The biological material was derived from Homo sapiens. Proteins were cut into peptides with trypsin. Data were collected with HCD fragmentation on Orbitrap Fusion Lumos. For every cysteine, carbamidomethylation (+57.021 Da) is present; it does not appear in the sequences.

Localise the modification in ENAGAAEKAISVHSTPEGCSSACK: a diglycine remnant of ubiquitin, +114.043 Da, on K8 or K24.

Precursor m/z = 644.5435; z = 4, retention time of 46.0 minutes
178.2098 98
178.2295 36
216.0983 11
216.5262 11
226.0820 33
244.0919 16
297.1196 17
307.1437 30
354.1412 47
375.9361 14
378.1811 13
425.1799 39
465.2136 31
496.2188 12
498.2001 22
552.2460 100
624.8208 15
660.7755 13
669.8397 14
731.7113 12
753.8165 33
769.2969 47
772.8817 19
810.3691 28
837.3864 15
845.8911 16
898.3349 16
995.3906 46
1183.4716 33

K8 bears the modification, and the peptide is ENAGAAEK[GG]AISVHSTPEGCSSACK. A modification at K8 accounts for y5 at 552.2460, y7 at 769.2969 and y9 at 995.3906, whereas one at K24 does not.

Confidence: 0.99
Interpreted peaks: {"y2": 307.1437, "y3": 378.1811, "y4": 465.2136, "y5": 552.2460, "y7": 769.2969, "y8": 898.3349, "y9": 995.3906, "y9 2+": 498.2001, "y11": 1183.4716, "y12 2+": 660.7755, "y14 2+": 753.8165, "y15 2+": 810.3691, "y16 2+": 845.8911, "b2": 244.0919, "b2-H2O": 226.0820, "b3-H2O": 297.1196, "b4-H2O": 354.1412, "b5-H2O": 425.1799, "b6-H2O": 496.2188, "a2": 216.0983}